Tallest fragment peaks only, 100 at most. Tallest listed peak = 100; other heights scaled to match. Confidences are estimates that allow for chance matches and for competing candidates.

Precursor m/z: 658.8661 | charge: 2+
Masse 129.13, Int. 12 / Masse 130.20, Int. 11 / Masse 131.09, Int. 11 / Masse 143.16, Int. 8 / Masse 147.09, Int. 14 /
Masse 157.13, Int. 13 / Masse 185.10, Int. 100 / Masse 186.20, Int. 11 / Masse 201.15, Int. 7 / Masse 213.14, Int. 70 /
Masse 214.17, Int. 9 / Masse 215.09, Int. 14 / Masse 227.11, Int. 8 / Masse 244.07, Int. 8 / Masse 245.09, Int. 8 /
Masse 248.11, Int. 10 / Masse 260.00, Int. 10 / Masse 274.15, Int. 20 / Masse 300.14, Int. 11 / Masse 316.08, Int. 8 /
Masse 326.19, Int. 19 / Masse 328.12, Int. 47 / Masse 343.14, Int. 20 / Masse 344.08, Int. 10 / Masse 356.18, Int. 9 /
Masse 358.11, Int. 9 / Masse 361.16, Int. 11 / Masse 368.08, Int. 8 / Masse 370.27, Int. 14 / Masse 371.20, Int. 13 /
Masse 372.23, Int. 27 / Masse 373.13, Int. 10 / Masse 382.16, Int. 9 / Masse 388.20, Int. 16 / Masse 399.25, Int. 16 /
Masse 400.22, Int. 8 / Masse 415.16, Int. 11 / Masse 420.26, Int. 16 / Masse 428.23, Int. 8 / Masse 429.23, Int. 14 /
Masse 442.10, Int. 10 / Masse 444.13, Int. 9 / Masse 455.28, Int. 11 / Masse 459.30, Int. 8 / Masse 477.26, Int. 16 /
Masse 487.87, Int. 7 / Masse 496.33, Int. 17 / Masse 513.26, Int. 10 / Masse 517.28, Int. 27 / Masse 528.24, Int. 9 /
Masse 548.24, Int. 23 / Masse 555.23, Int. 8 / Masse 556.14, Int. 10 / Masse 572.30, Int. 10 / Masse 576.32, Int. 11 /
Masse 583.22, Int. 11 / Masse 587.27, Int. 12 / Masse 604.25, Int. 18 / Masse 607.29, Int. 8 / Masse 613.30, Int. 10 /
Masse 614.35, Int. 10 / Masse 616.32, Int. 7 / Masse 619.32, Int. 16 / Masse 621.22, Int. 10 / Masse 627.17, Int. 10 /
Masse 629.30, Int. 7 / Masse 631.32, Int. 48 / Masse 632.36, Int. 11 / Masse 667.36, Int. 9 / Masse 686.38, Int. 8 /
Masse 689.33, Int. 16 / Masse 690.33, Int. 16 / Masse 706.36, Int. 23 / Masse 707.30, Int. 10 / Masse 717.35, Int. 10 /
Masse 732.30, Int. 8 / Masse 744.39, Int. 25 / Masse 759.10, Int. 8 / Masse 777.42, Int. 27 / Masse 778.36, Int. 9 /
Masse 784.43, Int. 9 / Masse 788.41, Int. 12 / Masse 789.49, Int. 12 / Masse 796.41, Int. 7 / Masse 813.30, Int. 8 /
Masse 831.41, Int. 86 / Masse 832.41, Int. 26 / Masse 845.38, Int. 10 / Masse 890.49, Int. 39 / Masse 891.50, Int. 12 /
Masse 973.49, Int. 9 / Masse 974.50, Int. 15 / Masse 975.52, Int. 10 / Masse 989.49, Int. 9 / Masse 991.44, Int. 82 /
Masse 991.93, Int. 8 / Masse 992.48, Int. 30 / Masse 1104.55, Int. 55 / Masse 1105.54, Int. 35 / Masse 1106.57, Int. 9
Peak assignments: 147.09 -> y1; 388.20 -> y3; 517.28 -> y4; 631.32 -> y5; 316.08 -> y5++; 744.39 -> y6; 831.41 -> y7; 991.44 -> y8; 496.33 -> y8++; 1104.55 -> y9; 213.14 -> b2; 326.19 -> b3; 686.38 -> b6; 613.30 -> y5-H2O; 555.23 -> b5-H2O; 185.10 -> a2; 632.36 -> y5 iso1; 832.41 -> y7 iso1; 1105.54 -> y9 iso1
Best candidate: LVIC[Carbamidomethyl]SINEQIK
Probability correct: 99%
Elemental formula: C57H101N15O18S
Monoisotopic mass: 1315.7170 Da
Error: +0.5 ppm
Intensity explained: 40%
Backbone bonds with an ion: 8 of 10
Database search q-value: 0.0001
Protein match: Anti-sigma factor antagonist (Tery_0920, Q117K6)
Residues: 70-80
Taxon: Trichodesmium erythraeum

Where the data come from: The sample derives from Trichodesmium erythraeum IMS101. Conditions of this sample: strain: IMS101. Digested with trypsin. Data were collected on Orbitrap Fusion. Expect fragment mass errors of up to 0.5 m/z.